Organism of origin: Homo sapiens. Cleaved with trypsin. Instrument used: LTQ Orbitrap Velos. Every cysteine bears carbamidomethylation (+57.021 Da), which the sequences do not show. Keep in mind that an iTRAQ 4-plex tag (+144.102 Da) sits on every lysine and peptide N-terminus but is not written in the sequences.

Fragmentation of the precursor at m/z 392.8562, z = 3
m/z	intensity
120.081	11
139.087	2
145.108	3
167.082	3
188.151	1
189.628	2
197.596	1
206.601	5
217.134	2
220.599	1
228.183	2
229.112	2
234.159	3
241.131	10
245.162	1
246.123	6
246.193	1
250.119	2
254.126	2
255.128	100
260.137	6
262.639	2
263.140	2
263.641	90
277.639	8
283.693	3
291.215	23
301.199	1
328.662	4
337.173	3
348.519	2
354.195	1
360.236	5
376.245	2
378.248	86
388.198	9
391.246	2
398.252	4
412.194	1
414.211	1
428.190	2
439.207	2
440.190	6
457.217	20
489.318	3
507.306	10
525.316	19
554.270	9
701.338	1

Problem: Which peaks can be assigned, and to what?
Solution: 291.215 (y1 +K), 378.248 (y2 +S), 189.628 (y2++), 525.316 (y3 +F), 260.137 (b1 +D), 388.198 (b2 +Q), 360.236 (y2-H2O), 507.306 (y3-H2O), 457.217 (b3-H3PO4), 554.270 (b4-H3PO4), 701.338 (b5-H3PO4), 120.081 (immonium F), 145.108 (tag ion)

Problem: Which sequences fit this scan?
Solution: DQS[Phospho]PFSK (confidence 99%)

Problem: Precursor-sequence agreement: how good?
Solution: By calculation the m/z is 392.8562, which means an error of 0.0 ppm.